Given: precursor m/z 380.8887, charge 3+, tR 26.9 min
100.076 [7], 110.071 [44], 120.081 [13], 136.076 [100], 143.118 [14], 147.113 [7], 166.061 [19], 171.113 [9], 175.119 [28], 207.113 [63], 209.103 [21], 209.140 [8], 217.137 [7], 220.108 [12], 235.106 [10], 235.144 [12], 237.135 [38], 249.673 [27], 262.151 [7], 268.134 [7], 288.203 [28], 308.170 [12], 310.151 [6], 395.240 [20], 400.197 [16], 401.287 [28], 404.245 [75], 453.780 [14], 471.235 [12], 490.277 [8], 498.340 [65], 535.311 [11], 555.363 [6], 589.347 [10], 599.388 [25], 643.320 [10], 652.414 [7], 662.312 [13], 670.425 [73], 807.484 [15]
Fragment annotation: 175.119 y(1) +R, 288.203 y(2) +I, 401.287 y(3) +L, 498.340 y(4) +P, 249.673 y(4)++, 599.388 y(5) +T, 670.425 y(6) +A, 807.484 y(7) +H, 404.245 y(7)++, 453.780 y(8)++ +V, 535.311 y(9)++ +Y, 235.106 b(2) +AY, 471.235 b(4) +VH, 643.320 b(6) +AT, 652.414 y(6)-H2O, 395.240 y(7)-H2O++, 207.113 a(2), 209.103 internal HA, 209.140 internal VH-CO, 237.135 internal VH, 308.170 internal VHA, 310.151 internal HAT, 400.197 internal YVH, 110.071 immonium H, 136.076 immonium Y
ID: AYVHATPLIR (prob. 99%)
Elemental formula: C53H85N15O13
Monoisotopic mass: 1139.6451 Da
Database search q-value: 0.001
Observed mass: 1139.644 Da
Order not fixed by the main ion series: none

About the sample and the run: Proteins were subjected to digestion with trypsin. Fragmentation by HCD; spectra measured on Orbitrap Exploris 480.